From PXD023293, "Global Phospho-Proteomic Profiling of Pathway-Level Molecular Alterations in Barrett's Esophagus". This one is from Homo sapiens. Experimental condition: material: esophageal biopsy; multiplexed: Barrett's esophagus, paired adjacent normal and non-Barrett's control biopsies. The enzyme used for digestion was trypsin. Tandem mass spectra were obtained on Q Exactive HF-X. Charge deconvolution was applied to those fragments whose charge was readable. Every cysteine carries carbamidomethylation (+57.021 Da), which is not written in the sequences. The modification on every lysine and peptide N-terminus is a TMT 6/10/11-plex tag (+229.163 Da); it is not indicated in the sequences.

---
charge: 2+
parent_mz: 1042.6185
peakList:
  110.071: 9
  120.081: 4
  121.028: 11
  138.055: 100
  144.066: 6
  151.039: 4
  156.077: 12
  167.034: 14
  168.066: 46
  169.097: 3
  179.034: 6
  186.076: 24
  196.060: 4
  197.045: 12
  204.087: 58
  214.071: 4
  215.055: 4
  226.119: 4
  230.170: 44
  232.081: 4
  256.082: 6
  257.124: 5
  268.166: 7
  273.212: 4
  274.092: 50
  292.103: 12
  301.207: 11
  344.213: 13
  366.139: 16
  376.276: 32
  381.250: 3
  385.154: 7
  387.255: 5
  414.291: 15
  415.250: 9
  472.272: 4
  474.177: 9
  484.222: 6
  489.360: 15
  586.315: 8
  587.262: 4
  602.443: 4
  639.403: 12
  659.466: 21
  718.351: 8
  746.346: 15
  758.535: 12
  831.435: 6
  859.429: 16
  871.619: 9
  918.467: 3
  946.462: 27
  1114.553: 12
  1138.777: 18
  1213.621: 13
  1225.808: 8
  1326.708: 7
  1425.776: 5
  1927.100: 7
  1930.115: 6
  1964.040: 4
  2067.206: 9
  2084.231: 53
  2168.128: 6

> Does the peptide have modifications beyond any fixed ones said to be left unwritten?
No, there is none to report.

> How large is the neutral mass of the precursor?
2083.222 Da; that is (m/z − 1.00728) times 2.

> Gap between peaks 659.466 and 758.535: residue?
Delta = 99.069; match: valine (V) (residue mass 99.068).

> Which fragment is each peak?
230.170 (cleaved tag); 268.166 (internal PAV); 344.213 (b1); 376.276 (y1); 381.250 (internal PAVI); 387.255 (a2); 415.250 (b2); 472.272 (b3); 489.360 (y2); 586.315 (b4); 602.443 (y3); 659.466 (y4); 718.351 (a5); 746.346 (b5); 758.535 (y5); 831.435 (a6); 859.429 (b6); 871.619 (y6); 918.467 (a7); 946.462 (b7); 1114.553 (b9); 1138.777 (y9); 1213.621 (b10); 1225.808 (y10); 1326.708 (b11); 1425.776 (b12); 2084.231 (precursor)

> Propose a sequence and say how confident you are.
- NAGNCLSPAVIVGLLK - 99%

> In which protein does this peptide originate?
D-3-phosphoglycerate dehydrogenase (PHGDH, O43175), residues 365 to 380.

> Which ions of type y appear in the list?
y1, y2, y3, y4, y5, y6, y9 and y10.

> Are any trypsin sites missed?
No missed cleavages.